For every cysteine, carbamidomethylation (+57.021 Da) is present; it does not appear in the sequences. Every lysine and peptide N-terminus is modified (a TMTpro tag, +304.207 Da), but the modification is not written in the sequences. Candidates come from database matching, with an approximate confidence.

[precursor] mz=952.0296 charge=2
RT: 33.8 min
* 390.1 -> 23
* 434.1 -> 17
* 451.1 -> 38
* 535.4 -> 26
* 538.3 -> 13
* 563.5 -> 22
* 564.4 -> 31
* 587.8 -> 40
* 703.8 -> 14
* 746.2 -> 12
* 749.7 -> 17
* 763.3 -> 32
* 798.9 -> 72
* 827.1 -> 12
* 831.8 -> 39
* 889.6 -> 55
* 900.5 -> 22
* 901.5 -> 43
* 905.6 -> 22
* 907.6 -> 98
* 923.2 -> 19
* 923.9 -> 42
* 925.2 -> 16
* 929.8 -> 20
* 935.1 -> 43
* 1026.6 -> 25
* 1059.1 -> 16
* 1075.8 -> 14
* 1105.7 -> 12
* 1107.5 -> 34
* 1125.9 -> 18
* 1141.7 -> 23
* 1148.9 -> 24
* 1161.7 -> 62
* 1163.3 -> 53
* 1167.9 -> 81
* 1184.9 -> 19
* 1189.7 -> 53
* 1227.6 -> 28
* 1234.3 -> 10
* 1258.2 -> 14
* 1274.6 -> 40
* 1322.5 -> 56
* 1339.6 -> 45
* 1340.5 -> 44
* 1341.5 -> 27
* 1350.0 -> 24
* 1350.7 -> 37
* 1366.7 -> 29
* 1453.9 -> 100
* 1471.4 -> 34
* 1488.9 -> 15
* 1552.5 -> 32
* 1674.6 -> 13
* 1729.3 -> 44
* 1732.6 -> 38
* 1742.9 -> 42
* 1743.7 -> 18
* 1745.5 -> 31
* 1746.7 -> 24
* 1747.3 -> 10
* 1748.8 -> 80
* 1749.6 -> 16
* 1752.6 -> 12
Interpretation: EEISNNNPHLK
Probability correct: 99%
Not ruled out: none
Mods: only the fixed ones
Chemical formula: C70[13C]14H137N19[15N]4O26
Precursor error: -0.5 ppm
Intensity explained: 11%
Bond coverage: 7 of 10
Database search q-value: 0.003
From protein: GrpE protein homolog 1, mitochondrial (Grpel1, Q99LP6)
Neutral mass: 1902.045 Da
Fragment assignments: y1 at 451.1; y2 at 564.4; y6 at 1026.6; y8 at 1227.6; b1 at 434.1; b2 at 563.5; b4 at 763.3; b9 at 1339.6

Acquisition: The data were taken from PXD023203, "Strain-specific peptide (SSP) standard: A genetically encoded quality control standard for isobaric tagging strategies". Organism of origin: Mus musculus. Sample details: material: liver; mixed channels: liver from 8 mouse strains (129S1/SvImJ, A/J, C57BL/6J, CAST/EiJ, NOD/ShiLtJ, NZO/HlLtJ, PWK/PhJ, WSB/EiJ). The digesting enzyme was trypsin. Measured on Orbitrap Eclipse (CID). Low-resolution MS/MS; allow 0.5 m/z on fragment masses.